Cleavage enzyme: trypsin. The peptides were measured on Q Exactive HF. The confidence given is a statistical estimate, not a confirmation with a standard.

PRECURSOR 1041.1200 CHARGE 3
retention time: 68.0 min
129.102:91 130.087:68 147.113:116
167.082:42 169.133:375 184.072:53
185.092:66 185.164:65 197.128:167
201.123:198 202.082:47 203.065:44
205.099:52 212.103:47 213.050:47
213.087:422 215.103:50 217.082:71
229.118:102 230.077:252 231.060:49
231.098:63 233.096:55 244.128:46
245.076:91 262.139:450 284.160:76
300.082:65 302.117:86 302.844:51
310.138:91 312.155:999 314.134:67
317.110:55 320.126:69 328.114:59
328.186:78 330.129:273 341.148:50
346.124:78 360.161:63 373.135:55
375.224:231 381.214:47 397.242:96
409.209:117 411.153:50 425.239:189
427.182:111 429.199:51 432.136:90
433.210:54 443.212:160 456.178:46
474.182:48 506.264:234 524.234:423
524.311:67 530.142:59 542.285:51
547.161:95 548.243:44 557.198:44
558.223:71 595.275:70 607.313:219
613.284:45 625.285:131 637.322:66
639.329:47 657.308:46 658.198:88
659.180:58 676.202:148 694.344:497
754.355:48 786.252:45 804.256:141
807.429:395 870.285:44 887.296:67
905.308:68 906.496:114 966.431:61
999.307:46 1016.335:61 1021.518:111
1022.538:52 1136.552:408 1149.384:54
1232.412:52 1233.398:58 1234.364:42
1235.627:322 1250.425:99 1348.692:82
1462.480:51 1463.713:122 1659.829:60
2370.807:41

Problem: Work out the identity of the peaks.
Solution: 147.113 y1 | 262.139 y2 | 375.224 y3 | 506.264 y4 | 607.313 y5 | 694.344 y6 | 807.429 y7 | 906.496 y8 | 1021.518 y9 | 1136.552 y10 | 1235.627 y11 | 1348.692 y12 | 1463.713 y13 | 1659.829 y15 | 230.077 b2 | 317.110 b3 | 432.136 b4 | 547.161 b5 | 676.202 b6 | 804.256 b7 | 905.308 b8 | 1149.384 b10 | 1250.425 b11 | 129.102 y1-H2O | 130.087 y1-NH3 | 244.128 y2-H2O | 213.050 b2-NH3 | 300.082 b3-NH3 | 530.142 b5-NH3 | 658.198 b6-H2O | 659.180 b6-NH3 | 786.252 b7-H2O | 887.296 b8-H2O | 1016.335 b9-H2O | 1232.412 b11-H2O | 1233.398 b11-NH3 | 202.082 a2 | 169.133 PV-CO internal | 185.092 PD-CO internal | 197.128 PV internal | 201.123 LS internal | 203.065 DS internal | 205.099 TM-CO internal | 213.087 PD internal | 215.103 VD internal | 217.082 DT internal | 229.118 DI internal | 231.060 DD internal | 231.098 TE internal | 233.096 TM internal | 245.076 DE internal | 302.117 STM-H2O internal | 310.138 PDP internal | 312.155 DPV internal | 314.134 DTP internal | 320.126 STM internal | 328.114 TED-H2O internal | 328.186 VDI internal | 330.129 VDD internal | 346.124 TED internal | 360.161 MID internal | 373.135 DEQ internal | 409.209 PDPV internal | 425.239 PVDI internal | 427.182 DPVD internal | 429.199 VDDV internal | 433.210 LSTM internal | 443.212 DIVD internal | 474.182 DEQT internal | 524.234 PDPVD internal | 524.311 PVDIV internal | 637.322 PDPVDI internal

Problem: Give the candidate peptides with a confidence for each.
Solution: NDSDDEQTEDTPDPVDIVDDVLSTMIDK
Conf.: 99%

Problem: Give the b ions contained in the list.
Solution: b2, b3, b4, b5, b6, b7, b8, b10 and b11.

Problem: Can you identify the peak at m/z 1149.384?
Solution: m/z 1149.384 is due to b10, that is, the first 10 residues (NDSDDEQTED), charge 1+.

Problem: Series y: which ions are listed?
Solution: y1, y2, y3, y4, y5, y6, y7, y8, y9, y10, y11, y12, y13 and y15.